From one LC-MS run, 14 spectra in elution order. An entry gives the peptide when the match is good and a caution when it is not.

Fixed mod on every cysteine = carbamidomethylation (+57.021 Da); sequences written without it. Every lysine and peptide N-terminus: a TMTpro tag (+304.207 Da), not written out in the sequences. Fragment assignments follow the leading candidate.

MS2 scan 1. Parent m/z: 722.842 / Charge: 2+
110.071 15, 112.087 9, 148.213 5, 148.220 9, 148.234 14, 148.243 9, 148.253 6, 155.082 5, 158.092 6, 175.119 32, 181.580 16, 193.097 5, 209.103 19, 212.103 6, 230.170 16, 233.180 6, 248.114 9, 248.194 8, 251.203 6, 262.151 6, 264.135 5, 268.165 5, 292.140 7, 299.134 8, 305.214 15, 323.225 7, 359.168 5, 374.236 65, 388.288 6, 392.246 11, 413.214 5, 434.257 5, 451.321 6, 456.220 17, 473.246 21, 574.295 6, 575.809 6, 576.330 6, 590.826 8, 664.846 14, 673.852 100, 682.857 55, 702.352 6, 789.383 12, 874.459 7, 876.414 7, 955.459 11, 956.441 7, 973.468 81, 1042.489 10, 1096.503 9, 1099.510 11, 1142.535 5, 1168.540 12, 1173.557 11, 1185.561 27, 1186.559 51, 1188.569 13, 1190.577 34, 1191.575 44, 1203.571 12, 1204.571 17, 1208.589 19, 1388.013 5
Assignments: y1 +R = 175.12; y2 +S = 262.15; y4 +PN = 473.25; y5 +T = 574.30; y6 +Q = 702.35; y7 +S = 789.38; y8 +S = 876.41; y9 +P = 973.47; y1-NH3 = 158.09; y3-NH3 = 359.17; y4-NH3 = 456.22; y9-H2O = 955.46; y9-NH3 = 956.44; b6-H3PO4 = 874.46; precursor-H3PO4++ = 673.85; int PNS = 299.13; R-NH3 immonium = 112.09; intact tag = 305.21
Proposed sequence: S(+79.97)PSSQTPNSR
Estimated confidence: 0.99
Also possible: none close
Protein match: Denticleless protein homolog (DTL, Q9NZJ0)
Residues whose order the peaks leave open: P7-N8

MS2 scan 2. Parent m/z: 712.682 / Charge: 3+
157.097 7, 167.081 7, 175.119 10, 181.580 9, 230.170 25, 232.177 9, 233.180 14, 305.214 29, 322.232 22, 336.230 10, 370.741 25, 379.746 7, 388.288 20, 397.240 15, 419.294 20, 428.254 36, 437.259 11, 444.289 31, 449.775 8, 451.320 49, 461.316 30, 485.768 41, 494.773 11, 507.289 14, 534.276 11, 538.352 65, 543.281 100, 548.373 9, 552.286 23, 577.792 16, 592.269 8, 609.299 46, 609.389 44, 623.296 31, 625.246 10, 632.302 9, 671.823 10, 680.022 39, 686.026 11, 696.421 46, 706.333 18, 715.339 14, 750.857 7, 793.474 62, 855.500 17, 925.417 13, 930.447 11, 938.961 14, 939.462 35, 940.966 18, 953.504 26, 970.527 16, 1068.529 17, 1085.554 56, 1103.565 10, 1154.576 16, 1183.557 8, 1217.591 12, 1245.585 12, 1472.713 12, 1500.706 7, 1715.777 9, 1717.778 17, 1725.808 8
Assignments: y1 +K = 451.32; y2 +S = 538.35; y3 +A = 609.39; y4 +S = 696.42; y5 +P = 793.47; y5++ = 397.24; y6 +C = 953.50; y7 +D = 1068.53; y8 +D = 1183.56; b1 +R = 461.32; b3++ +PI = 336.23; b7++ = 592.27; b4-H3PO4++ = 370.74; b5-H3PO4 = 855.50; b5-H3PO4++ = 428.25; b6-H3PO4 = 970.53; b6-H3PO4++ = 485.77; b7-H3PO4 = 1085.55; b7-H3PO4++ = 543.28; b8-H3PO4 = 1245.59; b8-H3PO4++ = 623.30; b9-H3PO4++ = 671.82; b10-H3PO4++ = 715.34; b11-H3PO4 = 1500.71; b11-H3PO4++ = 750.86; precursor-H3PO4+++ = 680.02; intact tag = 305.21
Proposed sequence: RPIS(+79.97)DDDCPSASK
Estimated confidence: 0.99
Also possible: none close
Protein match: E3 ubiquitin-protein ligase UHRF2 (UHRF2, Q96PU4)
Residues whose order the peaks leave open: P2-I3, S4-D5

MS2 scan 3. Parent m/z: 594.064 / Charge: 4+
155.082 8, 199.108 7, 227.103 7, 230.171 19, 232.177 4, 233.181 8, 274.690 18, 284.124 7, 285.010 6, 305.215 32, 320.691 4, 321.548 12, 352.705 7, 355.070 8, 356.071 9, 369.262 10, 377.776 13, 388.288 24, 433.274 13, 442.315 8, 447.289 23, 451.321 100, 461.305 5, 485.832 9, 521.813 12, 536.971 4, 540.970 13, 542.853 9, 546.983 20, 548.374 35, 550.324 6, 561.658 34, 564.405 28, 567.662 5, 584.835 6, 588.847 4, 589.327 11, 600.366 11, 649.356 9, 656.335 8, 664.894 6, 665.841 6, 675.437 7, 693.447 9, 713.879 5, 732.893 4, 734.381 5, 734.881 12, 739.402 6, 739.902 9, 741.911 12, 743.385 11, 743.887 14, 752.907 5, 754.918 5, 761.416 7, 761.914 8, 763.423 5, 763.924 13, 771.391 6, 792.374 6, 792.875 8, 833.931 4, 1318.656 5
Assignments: y1 +K = 451.32; y2 +L = 564.41; y3 +E = 693.45; y8++ = 588.85; b1 +Q = 433.27; b11++ = 792.37; y3-H2O = 675.44; b3-H3PO4 = 589.33; b11-H3PO4++ = 743.39; int GPE = 284.12; intact tag = 305.22; b11-H3PO4++ iso1 = 743.89; b11++ iso1 = 792.88
Proposed sequence: QSS(+79.97)PQERETVGPELK
Estimated confidence: 0.70
Also possible: QS(+79.97)SPQERETVGPELK (0.20)
These differ only in where the modification sits.
Protein match: Chromatin remodeling regulator CECR2 (CECR2, Q9BXF3)

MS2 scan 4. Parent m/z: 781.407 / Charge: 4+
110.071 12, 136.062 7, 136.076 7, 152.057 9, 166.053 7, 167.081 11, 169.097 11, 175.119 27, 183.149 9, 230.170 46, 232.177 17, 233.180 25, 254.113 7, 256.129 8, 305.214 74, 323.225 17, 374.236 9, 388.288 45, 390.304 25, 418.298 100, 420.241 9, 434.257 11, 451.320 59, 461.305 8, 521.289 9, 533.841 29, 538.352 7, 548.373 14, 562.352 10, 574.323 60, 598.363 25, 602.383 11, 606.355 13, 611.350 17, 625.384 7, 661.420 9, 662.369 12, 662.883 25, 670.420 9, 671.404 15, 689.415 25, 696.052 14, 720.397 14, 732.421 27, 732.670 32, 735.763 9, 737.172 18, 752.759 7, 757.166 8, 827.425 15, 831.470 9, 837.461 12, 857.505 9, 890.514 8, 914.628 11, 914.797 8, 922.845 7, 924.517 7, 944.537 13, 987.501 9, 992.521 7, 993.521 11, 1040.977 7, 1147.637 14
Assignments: y1 +R = 175.12; y7 = 1147.64; y7++ = 574.32; b1 +L = 418.30; b3 +PS = 602.38; b4 +S = 689.42; b6 +PA = 857.51; b7 +S = 944.54; y12-H3PO4++ = 992.52; b4-H2O = 671.40; a1 = 390.30; a4 = 661.42; int SPA = 256.13; intact tag = 305.21
Proposed sequence: LPSSPASPS(+79.97)PKGT(+79.97)PEKANER
Estimated confidence: 0.85
Also possible: none close
Protein match: Band 4.1-like protein 1 (EPB41L1, Q9H4G0)
Residues whose order the peaks leave open: P2-S3, P5-A6, P8-T13, P14-E19

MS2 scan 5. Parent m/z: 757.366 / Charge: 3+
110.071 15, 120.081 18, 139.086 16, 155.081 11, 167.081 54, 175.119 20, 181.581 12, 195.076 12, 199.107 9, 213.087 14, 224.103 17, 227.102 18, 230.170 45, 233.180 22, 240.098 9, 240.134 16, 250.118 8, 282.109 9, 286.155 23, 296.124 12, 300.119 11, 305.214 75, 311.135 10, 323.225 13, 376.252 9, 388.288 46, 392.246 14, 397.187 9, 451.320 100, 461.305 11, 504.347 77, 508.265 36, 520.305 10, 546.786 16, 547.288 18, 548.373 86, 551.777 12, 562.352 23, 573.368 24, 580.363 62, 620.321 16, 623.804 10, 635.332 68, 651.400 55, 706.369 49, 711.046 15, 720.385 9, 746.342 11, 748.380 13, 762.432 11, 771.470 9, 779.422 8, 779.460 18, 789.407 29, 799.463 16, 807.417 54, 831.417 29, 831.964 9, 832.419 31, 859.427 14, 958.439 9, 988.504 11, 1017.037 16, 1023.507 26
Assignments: y1 +K = 451.32; y2 +E = 580.36; y3 +A = 651.40; y4 +Q = 779.46; b1 +S = 392.25; b2 +Q = 520.31; b3 +D = 635.33; b4 +A = 706.37; b5 +T = 807.42; y2-H2O = 562.35; y4-NH3 = 762.43; b5-H2O = 789.41; b7-H3PO4 = 1023.51; a5 = 779.42; F immonium = 120.08; intact tag = 305.21
Proposed sequence: SQDATFS(+79.97)PGSEQAEK
Estimated confidence: 0.95
Also possible: none close
Protein match: Zinc finger C3HC-type protein 1 (ZC3HC1, Q86WB0)
Residues whose order the peaks leave open: F6-E11

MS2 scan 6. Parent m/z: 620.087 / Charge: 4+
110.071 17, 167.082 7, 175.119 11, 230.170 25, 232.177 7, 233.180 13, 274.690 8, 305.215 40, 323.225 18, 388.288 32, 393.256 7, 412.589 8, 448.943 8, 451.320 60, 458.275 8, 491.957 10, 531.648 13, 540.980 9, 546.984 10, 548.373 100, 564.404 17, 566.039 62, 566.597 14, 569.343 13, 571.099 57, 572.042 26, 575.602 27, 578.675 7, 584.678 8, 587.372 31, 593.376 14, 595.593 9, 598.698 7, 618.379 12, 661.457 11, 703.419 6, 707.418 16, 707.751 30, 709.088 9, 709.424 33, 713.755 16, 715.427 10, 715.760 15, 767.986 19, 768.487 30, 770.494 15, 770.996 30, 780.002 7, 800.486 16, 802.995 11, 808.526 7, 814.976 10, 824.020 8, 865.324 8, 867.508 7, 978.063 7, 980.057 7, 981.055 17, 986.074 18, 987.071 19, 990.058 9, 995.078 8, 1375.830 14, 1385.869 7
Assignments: y1 +K = 451.32; y2 +P = 548.37; y2++ = 274.69; y3 +L = 661.46; y4 +F = 808.53; precursor-H3PO4++++ = 595.59; H immonium = 110.07; intact tag = 305.22
Proposed sequence: GFS(+79.97)RKS(+79.97)HTFLPK
Estimated confidence: 0.50
Also possible: GFSRKS(+79.97)HT(+79.97)FLPK (0.20); GFS(+79.97)RKSHT(+79.97)FLPK (0.20)
These differ only in where the modification sits.
Protein match: 2',3'-cyclic-nucleotide 3'-phosphodiesterase (CNP, P09543)

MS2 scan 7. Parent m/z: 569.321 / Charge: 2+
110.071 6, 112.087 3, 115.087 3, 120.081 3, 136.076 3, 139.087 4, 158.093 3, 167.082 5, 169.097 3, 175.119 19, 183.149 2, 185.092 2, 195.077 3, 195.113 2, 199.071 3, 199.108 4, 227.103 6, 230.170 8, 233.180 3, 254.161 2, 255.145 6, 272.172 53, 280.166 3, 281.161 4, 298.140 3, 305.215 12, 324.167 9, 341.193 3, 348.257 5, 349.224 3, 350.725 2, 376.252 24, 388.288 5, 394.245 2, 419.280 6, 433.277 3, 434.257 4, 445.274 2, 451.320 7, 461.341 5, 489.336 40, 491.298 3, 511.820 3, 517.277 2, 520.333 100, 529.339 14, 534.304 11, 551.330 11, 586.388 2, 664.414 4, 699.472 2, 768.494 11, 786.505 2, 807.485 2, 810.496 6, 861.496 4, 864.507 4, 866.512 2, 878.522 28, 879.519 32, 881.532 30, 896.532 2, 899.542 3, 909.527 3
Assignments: y1 +R = 175.12; y2 +P = 272.17; b1 +A = 376.25; b2 +L = 489.34; b3 +P = 586.39; b4 +L = 699.47; y1-NH3 = 158.09; y2-H2O = 254.16; y2-NH3 = 255.15; y3-H3PO4 = 341.19; y5-H3PO4 = 551.33; y6-H3PO4 = 664.41; b5-H3PO4 = 768.49; a1 = 348.26; a2 = 461.34; precursor-H3PO4++ = 520.33; R-NH3 immonium = 112.09; intact tag = 305.22
Proposed sequence: ALPLS(+79.97)PR
Estimated confidence: 0.99
Also possible: none close
Protein match: Cell division control protein 6 homolog (CDC6, Q99741)
Residues whose order the peaks leave open: none

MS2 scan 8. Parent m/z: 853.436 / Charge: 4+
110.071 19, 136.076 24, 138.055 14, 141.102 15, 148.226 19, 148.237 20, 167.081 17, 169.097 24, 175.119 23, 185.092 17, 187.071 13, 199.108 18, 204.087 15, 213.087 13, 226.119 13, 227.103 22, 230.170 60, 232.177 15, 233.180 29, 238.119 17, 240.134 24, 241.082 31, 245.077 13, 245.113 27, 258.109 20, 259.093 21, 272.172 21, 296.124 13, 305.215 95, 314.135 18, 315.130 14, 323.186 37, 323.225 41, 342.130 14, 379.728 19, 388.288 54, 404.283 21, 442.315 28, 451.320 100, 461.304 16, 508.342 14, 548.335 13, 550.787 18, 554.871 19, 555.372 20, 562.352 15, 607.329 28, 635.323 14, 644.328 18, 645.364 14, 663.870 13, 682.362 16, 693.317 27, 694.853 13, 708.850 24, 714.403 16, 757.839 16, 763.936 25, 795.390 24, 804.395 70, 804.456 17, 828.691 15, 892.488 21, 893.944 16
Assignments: y1 +K = 451.32; y2++ +K = 442.32; y8++ = 714.40; y9++ +V = 763.94; y12++ +GAE = 892.49; b9++ = 693.32; b10++ +E = 757.84; b3-H3PO4 = 645.36; b3-H3PO4++ = 323.19; b4-H3PO4++ = 379.73; b9-H3PO4++ = 644.33; b10-H3PO4++ = 708.85; b14-H3PO4++ = 893.94; int GAE = 258.11; int SPE-H2O = 296.12; int SPE = 314.14; int PED = 342.13; intact tag = 305.22
Proposed sequence: RDS(+79.97)LTSPEDELGAEVGDEAGDKK
Estimated confidence: 0.85
Also possible: none close
Protein match: Protein FAM171A2 (FAM171A2, A8MVW0)
Residues whose order the peaks leave open: R1-D9, G12-E14, G16-D21

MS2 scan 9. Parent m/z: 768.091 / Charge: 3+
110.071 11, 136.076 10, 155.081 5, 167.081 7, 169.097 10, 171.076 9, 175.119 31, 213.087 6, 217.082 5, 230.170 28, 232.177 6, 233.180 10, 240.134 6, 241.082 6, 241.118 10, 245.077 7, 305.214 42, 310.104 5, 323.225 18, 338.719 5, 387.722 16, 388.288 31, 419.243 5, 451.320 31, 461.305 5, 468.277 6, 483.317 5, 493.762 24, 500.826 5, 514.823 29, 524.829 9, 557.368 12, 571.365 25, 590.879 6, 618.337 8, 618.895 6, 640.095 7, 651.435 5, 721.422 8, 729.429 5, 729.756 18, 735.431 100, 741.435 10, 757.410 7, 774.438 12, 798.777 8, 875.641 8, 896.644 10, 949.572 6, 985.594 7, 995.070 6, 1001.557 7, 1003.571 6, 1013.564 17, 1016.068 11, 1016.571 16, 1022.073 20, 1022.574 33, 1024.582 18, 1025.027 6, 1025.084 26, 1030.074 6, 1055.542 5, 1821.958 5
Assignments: y1 +R = 175.12; y5 = 618.34; y6 +R = 774.44; y6++ = 387.72; y8++ +PD = 493.76; b3++ +KEV = 483.32; y6-NH3 = 757.41; y9-H3PO4 = 1055.54; precursor-H3PO4+++ = 735.43; intact tag = 305.21
Proposed sequence: KEVLAS(+79.97)PDRLWGSR
Estimated confidence: 0.90
Also possible: none close
Protein match: 182 kDa tankyrase-1-binding protein (TNKS1BP1, Q9C0C2)
Residues whose order the peaks leave open: K1-V3, L4-S6, P7-D8, L10-S13

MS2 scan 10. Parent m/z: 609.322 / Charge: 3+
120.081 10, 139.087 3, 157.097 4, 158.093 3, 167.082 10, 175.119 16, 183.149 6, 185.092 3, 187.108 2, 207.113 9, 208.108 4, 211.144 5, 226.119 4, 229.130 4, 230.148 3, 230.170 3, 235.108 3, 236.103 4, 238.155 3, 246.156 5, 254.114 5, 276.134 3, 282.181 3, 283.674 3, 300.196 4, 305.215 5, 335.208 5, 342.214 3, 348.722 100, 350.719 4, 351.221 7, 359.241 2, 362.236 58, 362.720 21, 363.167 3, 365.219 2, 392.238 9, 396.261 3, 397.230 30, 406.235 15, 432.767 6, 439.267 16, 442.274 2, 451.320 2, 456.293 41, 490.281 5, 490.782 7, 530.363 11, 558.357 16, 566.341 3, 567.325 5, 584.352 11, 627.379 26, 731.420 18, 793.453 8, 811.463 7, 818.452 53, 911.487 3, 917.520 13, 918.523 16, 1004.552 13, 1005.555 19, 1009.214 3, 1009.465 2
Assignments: y1 +R = 175.12; y2 +A = 246.16; y3 +L = 359.24; y4 +P = 456.29; y5 +Q = 584.35; y6 +F = 731.42; y7 +S = 818.45; y8 +V = 917.52; y9 +S = 1004.55; b1 +G = 362.24; b3 +PV = 558.36; y1-NH3 = 158.09; y2-NH3 = 229.13; y3-NH3 = 342.21; y4-NH3 = 439.27; y5-NH3 = 567.33; b4-H3PO4 = 627.38; b6-H3PO4 = 811.46; a3 = 530.36; int PS-CO = 157.10; int PS-H2O = 167.08; int PL-CO = 183.15; int PS = 185.09; int SV = 187.11; int SF-CO = 207.11; int PL = 211.14; int QP = 226.12; int SF = 235.11; int FQ = 276.13; int PLA = 282.18; int SFQ = 363.17; F immonium = 120.08; intact tag = 305.22
Proposed sequence: GPVS(+79.97)PSVSFQPLAR
Estimated confidence: 0.99
Also possible: none close
Protein match: Mitochondrial antiviral-signaling protein (MAVS, Q7Z434)
Residues whose order the peaks leave open: P2-V3, S4-P5

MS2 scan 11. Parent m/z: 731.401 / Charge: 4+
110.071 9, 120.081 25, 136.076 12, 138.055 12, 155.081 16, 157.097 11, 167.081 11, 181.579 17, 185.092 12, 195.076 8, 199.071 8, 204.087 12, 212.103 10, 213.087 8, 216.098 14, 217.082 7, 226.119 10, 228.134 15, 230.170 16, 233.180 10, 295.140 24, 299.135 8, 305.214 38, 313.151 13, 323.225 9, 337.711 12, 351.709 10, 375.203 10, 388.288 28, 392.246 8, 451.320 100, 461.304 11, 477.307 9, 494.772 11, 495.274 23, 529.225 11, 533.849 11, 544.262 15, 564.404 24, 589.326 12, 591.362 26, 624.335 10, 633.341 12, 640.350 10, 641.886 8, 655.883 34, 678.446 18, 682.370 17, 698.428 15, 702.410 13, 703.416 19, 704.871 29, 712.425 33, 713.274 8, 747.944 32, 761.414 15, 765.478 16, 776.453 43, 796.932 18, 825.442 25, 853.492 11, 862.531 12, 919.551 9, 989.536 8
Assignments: y1 +K = 451.32; y2 +L = 564.40; y3 +N = 678.45; y4 +S = 765.48; y5 +P = 862.53; y6 +G = 919.55; b5++ = 640.35; b6++ +E = 704.87; b7++ +L = 761.41; b8++ +A = 796.93; b9++ +G = 825.44; b3-H3PO4++ = 477.31; b4-H3PO4++ = 533.85; b5-H3PO4++ = 591.36; b6-H3PO4++ = 655.88; b7-H3PO4++ = 712.43; b8-H3PO4++ = 747.94; b9-H3PO4++ = 776.45; b11-H3PO4++ = 853.49; int GP = 155.08; int PS-CO = 157.10; int PS-H2O = 167.08; int PS = 185.09; int GPG = 212.10; int AGP = 226.12; int NL = 228.13; int PSN = 299.14; F immonium = 120.08; intact tag = 305.21
Proposed sequence: KFS(+79.97)LDELAGPGAEGPSNLK
Estimated confidence: 0.99
Also possible: none close
Protein match: E3 ubiquitin-protein ligase RNF8 (RNF8, O76064)
Residues whose order the peaks leave open: K1-D5, P10-E13

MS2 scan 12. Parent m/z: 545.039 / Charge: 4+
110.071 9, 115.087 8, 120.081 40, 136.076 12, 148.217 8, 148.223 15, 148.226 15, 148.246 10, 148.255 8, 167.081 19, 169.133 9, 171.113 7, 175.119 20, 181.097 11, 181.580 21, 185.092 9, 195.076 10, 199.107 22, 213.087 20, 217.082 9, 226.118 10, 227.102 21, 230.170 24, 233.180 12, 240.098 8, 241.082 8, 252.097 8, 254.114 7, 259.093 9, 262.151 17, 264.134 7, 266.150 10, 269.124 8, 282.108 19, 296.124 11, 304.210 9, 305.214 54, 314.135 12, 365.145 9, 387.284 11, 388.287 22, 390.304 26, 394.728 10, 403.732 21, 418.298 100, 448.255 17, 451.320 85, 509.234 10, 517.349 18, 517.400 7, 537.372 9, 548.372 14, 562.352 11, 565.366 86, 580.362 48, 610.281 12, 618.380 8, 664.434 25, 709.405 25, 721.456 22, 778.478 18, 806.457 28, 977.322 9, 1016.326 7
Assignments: y1 +K = 451.32; y2 +E = 580.36; y3 +E = 709.41; y4 +P = 806.46; y4++ = 403.73; b1 +I = 418.30; b2 +F = 565.37; b3 +V = 664.43; b4 +G = 721.46; b5 +G = 778.48; y2-H2O = 562.35; y4-H2O++ = 394.73; a1 = 390.30; a2 = 537.37; int GL = 171.11; int TP-H2O = 181.10; int PD-CO = 185.09; int TP = 199.11; int PD = 213.09; int DT = 217.08; int PE = 227.10; int EE-H2O = 241.08; int EE = 259.09; int PDT-H2O = 296.12; int PDT = 314.14; F immonium = 120.08; intact tag = 305.21
Proposed sequence: IFVGGLS(+79.97)PDTPEEK
Estimated confidence: 0.80
Also possible: IFVGGLSPDT(+79.97)PEEK (0.20)
These differ only in where the modification sits.
Protein match: Heterogeneous nuclear ribonucleoprotein D0 (HNRNPD, Q14103)

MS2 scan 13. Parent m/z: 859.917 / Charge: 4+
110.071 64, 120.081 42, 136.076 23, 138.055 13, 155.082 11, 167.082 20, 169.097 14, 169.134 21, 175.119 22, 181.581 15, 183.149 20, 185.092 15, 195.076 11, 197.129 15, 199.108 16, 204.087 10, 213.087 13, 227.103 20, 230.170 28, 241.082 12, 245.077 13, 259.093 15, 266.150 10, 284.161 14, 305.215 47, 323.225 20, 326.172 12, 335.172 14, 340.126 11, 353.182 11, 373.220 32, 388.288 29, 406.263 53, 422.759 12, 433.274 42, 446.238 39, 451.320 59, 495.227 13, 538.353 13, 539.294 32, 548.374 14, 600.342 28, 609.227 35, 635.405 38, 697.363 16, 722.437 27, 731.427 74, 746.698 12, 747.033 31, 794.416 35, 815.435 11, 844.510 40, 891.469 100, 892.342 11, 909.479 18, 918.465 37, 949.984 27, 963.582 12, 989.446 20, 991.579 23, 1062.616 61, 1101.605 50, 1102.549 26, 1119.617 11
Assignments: y1 +R = 175.12; y3 +PT = 373.22; y9 = 989.45; y9++ = 495.23; b1 +T = 406.26; b4 +PLD = 731.43; b5 +L = 844.51; b6 +F = 991.58; b7 +A = 1062.62; b8++ +H = 600.34; b12++ = 815.44; b15++ +PGD = 949.98; b18+++ +HSD = 746.70; y5-H3PO4 = 539.29; y7-H3PO4 = 697.36; y8-H3PO4 = 794.42; y9-H3PO4 = 891.47; y9-H3PO4++ = 446.24; y11-H3PO4 = 1101.61; a6 = 963.58; int GP = 155.08; int PS-H2O = 167.08; int AP = 169.10; int PS = 185.09; int PT = 199.11; int DP = 213.09; int PE = 227.10; int PLD = 326.17; int DHS = 340.13; int PPSA = 353.18; int PGDHSD = 609.23; H immonium = 110.07; F immonium = 120.08; intact tag = 305.22
Proposed sequence: TPLDLFAHFGPEPGDHSDPLPPSAPS(+79.97)PTR
Estimated confidence: 0.95
Also possible: none close
Protein match: Zinc finger protein 687 (ZNF687, Q8N1G0)
Residues whose order the peaks leave open: P2-D4, F9-E12, P13-D15, H16-D18, P19-L20, P21-S26, P27-T28

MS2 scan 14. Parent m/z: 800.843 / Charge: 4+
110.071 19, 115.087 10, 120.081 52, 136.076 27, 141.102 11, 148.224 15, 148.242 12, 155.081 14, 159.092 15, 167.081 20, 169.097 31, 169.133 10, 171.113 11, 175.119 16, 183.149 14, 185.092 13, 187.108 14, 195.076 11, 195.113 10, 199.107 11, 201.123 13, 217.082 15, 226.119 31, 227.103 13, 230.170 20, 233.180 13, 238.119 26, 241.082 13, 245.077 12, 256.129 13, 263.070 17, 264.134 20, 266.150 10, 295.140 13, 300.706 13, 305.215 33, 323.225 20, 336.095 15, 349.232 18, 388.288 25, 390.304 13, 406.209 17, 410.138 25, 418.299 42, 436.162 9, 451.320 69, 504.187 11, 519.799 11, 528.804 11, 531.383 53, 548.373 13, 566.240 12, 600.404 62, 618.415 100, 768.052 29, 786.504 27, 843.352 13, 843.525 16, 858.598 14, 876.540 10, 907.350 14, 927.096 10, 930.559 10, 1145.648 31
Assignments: b1 +L = 418.30; b2 +L = 531.38; b3 +S = 618.42; b5 +PA = 786.50; b6 +G = 843.53; b7 +S = 930.56; b10 +SGA = 1145.65; b3-H2O = 600.40; a1 = 390.30; int PAG = 226.12; int SPA-H2O = 238.12; int SPA = 256.13; int PAS(+79.97) = 336.10; int FM(+15.99)D = 410.14; int PAS(+79.97)PA = 504.19; F immonium = 120.08; intact tag = 305.22
Proposed sequence: LLSPAGSSGAPAS(+79.97)PACSS(+79.97)PPSSEFM(+15.99)DVN
Estimated confidence: 0.20
Also possible: LLSPAGSSGAPAS(+79.97)PACSSPPS(+79.97)SEFM(+15.99)DVN (0.10); LLSPAGSSGAPAS(+79.97)PACSSPPSS(+79.97)EFM(+15.99)DVN (0.10); LLSPAGSSGAPASPACSS(+79.97)PPS(+79.97)SEFM(+15.99)DVN (0.10)
These differ only in where the modification sits.

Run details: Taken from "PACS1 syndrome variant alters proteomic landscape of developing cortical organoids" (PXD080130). Sampled organism(s): Homo sapiens. Sample details: material: cortical organoids. Digestion enzyme: trypsin. Fragmentation was carried out by HCD, with Orbitrap Fusion Lumos as the instrument.